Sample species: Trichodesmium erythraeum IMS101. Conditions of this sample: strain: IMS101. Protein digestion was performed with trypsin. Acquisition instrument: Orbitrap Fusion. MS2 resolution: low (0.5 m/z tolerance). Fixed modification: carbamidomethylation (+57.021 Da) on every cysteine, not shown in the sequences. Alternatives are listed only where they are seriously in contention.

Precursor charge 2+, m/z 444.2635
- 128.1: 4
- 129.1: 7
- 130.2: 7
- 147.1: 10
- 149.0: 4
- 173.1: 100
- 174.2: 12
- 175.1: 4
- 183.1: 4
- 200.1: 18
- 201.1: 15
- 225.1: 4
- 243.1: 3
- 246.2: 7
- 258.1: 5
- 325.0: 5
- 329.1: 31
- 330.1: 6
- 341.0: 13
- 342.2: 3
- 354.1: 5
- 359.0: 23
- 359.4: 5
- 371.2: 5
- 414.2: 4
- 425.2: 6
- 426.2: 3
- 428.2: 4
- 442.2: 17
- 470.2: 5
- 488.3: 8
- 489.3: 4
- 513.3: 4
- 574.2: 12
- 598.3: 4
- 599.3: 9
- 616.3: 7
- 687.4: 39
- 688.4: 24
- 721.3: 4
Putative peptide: SLAQELVK, very high
Mods: none; Molecular formula: C39H70N10O13; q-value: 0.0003; Species: Trichodesmium erythraeum; Residues the ladder does not order: S1-L2
Annotation: [(147.1, "y1"), (246.2, "y2"), (359.4, "y3"), (488.3, "y4"), (616.3, "y5"), (687.4, "y6"), (201.1, "b2"), (129.1, "y1-H2O"), (470.2, "y4-H2O"), (598.3, "y5-H2O"), (599.3, "y5-NH3"), (183.1, "b2-H2O"), (173.1, "a2")]